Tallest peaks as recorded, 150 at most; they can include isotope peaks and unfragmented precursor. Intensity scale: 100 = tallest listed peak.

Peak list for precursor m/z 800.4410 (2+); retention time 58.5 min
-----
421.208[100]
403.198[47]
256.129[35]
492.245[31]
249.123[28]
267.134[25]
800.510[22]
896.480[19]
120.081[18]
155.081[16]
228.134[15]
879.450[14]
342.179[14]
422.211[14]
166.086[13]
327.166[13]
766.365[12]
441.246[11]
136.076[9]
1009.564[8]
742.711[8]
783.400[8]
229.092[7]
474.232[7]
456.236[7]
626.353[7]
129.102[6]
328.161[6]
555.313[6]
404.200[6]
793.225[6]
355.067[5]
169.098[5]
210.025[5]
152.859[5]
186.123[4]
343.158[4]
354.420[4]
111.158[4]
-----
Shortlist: {"INNVIDNLIVAPGTF": "99%"}
Calculated mass: 1598.8668 Da; Mass error: +0.4 ppm; Bond coverage: 10 of 14; Taxon: Homo sapiens; Peptide ends: one end was not made by the enzyme; Order not fixed by the main ion series: I1-N2, I5-N7, P12-G13
Fragment ions: y1 166.086, y2 267.134, y4 421.208, y5 492.245, b2 228.134, b3 342.179, b4 441.246, b7 783.400, b8 896.480, b9 1009.564, y2-H2O 249.123, y4-H2O 403.198, y5-H2O 474.232, b8-NH3 879.450, internal PG 155.081, internal AP 169.098, internal NN 229.092, internal PGT 256.129, internal APGT 327.166, internal NNV 328.161, internal IDN 343.158, F immonium 120.081, y4-H2O M+1 404.200, y4 M+1 422.211

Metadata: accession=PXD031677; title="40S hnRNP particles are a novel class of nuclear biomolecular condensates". Organism(s): Homo sapiens. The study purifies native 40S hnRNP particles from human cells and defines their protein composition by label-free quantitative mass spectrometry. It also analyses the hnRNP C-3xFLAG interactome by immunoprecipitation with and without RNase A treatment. The peptides result from digestion with trypsin.